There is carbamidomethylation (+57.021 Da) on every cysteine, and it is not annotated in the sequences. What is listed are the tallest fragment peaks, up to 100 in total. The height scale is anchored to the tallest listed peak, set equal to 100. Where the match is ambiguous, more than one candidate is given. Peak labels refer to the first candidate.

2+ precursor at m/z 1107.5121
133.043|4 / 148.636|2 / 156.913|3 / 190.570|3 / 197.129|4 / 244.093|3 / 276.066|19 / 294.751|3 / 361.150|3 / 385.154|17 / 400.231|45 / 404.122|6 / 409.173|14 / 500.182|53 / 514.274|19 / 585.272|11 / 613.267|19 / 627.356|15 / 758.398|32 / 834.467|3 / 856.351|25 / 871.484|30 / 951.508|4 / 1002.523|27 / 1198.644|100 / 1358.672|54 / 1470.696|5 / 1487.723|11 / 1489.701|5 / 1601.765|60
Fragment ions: 133.043 [imm. C(cam)], 197.129 [a2], 244.093 [internal NE], 276.066 [internal CD], 385.154 [b3], 400.231 [y4], 404.122 [internal NEC], 500.182 [b4], 514.274 [y5], 585.272 [a5], 613.267 [b5], 627.356 [y6], 758.398 [y7], 856.351 [b7], 871.484 [y8], 1002.523 [y9], 1198.644 [y11], 1358.672 [y12], 1470.696 [y13-NH3], 1487.723 [y13], 1601.765 [y14]
Peptide: (-17.03)-QICDINECPVMLMLNPAGR
Certainty: 0.99
Modified residues: cyclisation to pyroglutamate on the N-terminus
Molecular formula: C92H152N26O29S4
Calculated monoisotopic mass: 2213.0101 Da
Bond coverage: 12 of 18
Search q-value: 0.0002
From protein: COP9 signalosome complex subunit 6 (LOC113492760, A0A7E5VD89)
Organism: Trichoplusia ni
Measured neutral mass: 2213.010 Da
Residues the ladder does not order: Q1-C3, P9-V10, P16-R19

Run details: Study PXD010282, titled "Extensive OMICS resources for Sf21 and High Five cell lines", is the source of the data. Species listed for the study: Spodoptera frugiperda and Trichoplusia ni. The protease here was trypsin. Charge deconvolution was applied to those fragments whose charge was readable.